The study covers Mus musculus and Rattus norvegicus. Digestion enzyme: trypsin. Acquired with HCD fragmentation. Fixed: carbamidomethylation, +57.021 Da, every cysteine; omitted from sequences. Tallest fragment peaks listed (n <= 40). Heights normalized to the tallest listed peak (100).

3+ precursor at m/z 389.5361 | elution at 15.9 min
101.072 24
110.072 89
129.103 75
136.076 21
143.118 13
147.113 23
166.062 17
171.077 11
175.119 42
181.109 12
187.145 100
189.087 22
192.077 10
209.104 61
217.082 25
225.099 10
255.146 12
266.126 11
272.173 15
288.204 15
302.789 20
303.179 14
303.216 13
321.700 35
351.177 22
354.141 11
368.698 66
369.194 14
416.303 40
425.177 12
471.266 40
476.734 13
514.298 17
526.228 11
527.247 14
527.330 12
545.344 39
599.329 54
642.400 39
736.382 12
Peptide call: TLSEHQAQPR (confidence 0.99)
Modifications: none | Formula: C48H79N17O17 | Theoretical neutral mass: 1165.5840 Da | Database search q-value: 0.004 | Protein match: Fibrinogen C domain containing 1 (Fibcd1, D4ADA1) | Protein's organism: Rattus norvegicus
Fragment ions: 101.07 (Q immonium) | 110.07 (H immonium) | 175.12 (y1) | 187.15 (a2) | 189.09 (int(SE-CO)) | 217.08 (int(SE)) | 255.15 (y2-NH3) | 266.13 (int(HQ)) | 272.17 (y2) | 354.14 (int(SEH)) | 368.70 (y6++) | 471.27 (y4) | 476.73 (y8++) | 599.33 (y5) | 736.38 (y6)